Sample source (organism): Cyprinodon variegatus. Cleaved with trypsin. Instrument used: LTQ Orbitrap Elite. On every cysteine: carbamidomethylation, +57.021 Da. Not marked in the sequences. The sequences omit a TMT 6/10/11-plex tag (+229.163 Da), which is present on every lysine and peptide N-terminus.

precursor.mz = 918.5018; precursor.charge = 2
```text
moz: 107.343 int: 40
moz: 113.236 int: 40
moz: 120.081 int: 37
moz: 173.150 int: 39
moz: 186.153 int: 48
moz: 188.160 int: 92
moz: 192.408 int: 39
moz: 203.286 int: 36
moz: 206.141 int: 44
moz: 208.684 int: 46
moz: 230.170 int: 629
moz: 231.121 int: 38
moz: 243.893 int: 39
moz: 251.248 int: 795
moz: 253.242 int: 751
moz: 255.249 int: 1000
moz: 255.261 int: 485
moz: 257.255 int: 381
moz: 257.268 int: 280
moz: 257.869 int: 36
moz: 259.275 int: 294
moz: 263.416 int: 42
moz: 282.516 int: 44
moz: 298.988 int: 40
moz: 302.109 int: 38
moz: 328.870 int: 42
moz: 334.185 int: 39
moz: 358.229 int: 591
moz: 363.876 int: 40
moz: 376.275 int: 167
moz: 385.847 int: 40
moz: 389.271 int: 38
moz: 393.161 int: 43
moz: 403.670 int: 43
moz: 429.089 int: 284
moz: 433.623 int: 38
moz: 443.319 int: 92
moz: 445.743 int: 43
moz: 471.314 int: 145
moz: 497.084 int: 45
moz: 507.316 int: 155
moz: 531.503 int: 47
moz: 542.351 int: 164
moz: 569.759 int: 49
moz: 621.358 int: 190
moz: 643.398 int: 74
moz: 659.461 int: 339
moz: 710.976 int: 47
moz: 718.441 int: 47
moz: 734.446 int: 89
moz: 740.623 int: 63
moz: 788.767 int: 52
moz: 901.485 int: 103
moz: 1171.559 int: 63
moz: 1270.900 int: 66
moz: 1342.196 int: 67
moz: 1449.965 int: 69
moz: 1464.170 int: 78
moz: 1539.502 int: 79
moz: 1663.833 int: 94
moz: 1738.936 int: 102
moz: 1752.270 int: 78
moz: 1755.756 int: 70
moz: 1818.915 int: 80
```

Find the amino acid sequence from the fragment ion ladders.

The precursor m/z of 918.5018 at charge 2+ translates to a neutral mass of 1834.989 Da.

y ions in order from the C-terminus, measured from water plus a proton (19.018):
y1 376.275: +357.257 = K(+229.16)
y2 507.316: +131.041 = M
y3 621.358: +114.042 = N
y4 734.446: +113.088 = L/I
From the last y ion to the intact peptide (MH+): 1101.55 = a stretch that the mass alone does not identify

The b ions, taken from the N-terminus, build up from a proton (1.007):
b1 358.229: +357.222 = Q with the terminal +229.16
b2 471.314: +113.085 = L/I
b3 542.351: +71.037 = A
b4 643.398: +101.047 = T
b6 901.485: +258.087 = maybe E + E

The complement of y 734.446 lies 201.07 from b 901.485: a gap consistent with N + S

Putting the steps together: QLAT<gap 258.087><gap 201.07>LNMK. This is not a full sequence. I and L are not distinguished.

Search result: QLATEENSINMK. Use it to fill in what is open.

EE weighs 258.085, for the gap of 258.087.
NS weighs 201.075, for the gap of 201.07.
Total: 1834.986 Da calculated, 1834.989 Da from the precursor.

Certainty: confident
Peak labels: 230.170 intact tag; 358.229 b1; 376.275 y1; 443.319 a2; 471.314 b2; 507.316 y2; 542.351 b3; 621.358 y3; 643.398 b4; 734.446 y4; 901.485 b6